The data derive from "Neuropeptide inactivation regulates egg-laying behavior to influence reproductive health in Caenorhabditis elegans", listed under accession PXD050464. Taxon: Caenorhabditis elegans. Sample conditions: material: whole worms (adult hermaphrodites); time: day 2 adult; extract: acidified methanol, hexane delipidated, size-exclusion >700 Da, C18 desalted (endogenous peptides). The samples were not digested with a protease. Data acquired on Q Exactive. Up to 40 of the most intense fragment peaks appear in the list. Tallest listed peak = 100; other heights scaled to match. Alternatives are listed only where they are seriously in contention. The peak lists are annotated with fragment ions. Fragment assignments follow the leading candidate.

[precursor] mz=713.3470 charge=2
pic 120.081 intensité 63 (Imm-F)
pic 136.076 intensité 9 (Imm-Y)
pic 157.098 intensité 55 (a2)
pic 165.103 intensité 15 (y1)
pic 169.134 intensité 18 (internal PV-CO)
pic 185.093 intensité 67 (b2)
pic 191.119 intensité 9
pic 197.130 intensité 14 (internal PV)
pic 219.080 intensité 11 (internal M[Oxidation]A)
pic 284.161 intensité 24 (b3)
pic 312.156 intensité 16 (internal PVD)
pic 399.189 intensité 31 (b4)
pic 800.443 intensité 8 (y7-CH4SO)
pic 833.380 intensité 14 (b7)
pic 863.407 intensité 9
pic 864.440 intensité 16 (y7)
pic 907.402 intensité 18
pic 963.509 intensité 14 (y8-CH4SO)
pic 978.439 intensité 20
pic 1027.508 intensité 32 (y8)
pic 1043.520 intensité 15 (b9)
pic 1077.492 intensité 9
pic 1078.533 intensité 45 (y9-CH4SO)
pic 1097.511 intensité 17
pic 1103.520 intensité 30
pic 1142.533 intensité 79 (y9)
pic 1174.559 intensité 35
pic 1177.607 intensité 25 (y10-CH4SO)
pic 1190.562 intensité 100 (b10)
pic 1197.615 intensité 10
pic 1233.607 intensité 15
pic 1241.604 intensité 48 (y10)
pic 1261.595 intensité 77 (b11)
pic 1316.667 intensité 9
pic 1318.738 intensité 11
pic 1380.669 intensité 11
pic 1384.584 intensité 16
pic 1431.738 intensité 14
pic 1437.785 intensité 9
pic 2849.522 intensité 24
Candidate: SPVDYDRPIM[Oxidation]AF-[Amidated] - 0.99
Calculated mass: 1424.6758 Da
Bonds covered: 8 of 11
Protein match: Neuropeptide-Like Protein (nlp-13, O44540)
Location: 108-119
Organism: Caenorhabditis elegans
Neutral mass: 1424.679 Da
Order not fixed by the main ion series: S1-P2, D6-R7, P8-I9